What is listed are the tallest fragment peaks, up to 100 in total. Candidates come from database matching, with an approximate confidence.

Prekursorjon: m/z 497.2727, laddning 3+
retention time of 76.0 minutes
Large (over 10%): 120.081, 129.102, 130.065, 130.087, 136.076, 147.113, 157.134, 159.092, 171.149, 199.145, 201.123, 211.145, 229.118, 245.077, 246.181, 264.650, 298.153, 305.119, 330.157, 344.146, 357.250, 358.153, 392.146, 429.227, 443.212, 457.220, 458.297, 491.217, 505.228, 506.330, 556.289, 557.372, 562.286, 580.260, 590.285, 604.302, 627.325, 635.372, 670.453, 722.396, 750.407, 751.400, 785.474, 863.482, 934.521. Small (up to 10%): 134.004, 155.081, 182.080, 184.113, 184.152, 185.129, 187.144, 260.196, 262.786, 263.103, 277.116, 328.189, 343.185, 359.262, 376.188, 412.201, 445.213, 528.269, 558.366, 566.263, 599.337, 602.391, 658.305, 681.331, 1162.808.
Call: VGGGWVALDEFLVK
Estimated confidence: 0.99
Mods: none
Monoisotopic mass: 1488.7977 Da
Precursor error: -0.9 ppm
Intensity explained: 42%
Source protein: Microtubule-actin cross-linking factor 1 (PSYICH_LOCUS2778, A0A9P0CN41)
Location: 171-184
Order not shown by the fragments: V1-W5
Fragment matches: 120.081 imm F; 129.102 a2; 130.087 y1-NH3; 147.113 y1; 159.092 imm W; 246.181 y2; 358.153 GGGW internal; 359.262 y3; 392.146 DEF internal; 429.227 a5; 457.220 b5; 505.228 LDEF internal; 506.330 y4; 556.289 b6; 627.325 b7; 635.372 y5; 722.396 b8-H2O; 750.407 y6; 863.482 y7; 934.521 y8

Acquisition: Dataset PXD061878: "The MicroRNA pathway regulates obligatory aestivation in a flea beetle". Sample organism: Psylliodes chrysocephalus. Sample details: material: whole body, adult females (pool of 4). Enzyme: trypsin. Peptides were fragmented with HCD and the spectra were recorded on Q Exactive.